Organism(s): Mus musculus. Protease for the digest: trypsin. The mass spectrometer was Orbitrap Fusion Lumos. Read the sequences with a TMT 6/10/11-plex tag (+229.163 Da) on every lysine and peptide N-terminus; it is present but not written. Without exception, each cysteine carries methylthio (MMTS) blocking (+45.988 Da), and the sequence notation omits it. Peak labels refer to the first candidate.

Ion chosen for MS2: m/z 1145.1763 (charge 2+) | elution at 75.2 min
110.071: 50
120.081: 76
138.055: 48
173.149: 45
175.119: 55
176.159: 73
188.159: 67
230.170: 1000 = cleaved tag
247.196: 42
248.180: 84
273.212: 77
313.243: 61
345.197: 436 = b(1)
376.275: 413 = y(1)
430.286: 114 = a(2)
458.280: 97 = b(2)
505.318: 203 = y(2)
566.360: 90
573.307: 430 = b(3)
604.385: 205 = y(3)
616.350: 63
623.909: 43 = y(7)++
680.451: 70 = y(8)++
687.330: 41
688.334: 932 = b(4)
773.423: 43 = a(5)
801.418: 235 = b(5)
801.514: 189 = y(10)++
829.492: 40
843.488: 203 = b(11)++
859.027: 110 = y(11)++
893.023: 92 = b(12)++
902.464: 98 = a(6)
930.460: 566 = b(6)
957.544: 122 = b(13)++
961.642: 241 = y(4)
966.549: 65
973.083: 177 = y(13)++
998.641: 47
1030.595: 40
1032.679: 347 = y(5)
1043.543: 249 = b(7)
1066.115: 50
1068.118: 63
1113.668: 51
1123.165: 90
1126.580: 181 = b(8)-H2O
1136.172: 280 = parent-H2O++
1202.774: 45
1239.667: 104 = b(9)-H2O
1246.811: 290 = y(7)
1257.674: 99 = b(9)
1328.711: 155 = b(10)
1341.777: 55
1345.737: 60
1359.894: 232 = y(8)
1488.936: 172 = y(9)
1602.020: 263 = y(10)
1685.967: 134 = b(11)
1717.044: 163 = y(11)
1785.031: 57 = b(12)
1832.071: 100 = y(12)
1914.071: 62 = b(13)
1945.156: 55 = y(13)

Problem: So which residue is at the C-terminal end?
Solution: K = lysine.

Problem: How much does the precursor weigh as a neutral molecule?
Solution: It comes to 2288.338 Da, via (m/z − 1.00728) × 2.

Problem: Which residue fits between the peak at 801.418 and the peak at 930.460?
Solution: With a residue mass of 129.043, glutamate (E) matches the gap of 129.042.

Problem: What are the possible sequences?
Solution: DIDDLELTLAKVEK, 99%

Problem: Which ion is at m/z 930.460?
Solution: m/z 930.460 = b(6); the first 6 residues (DIDDLE), charge 1+.

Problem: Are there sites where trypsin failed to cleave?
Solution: It contains 1, located after K11.

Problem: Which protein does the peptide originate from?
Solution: Myosin-2 (Myh2, G3UW82), residues 960 to 973 (not unique: other genes encoding it, 6).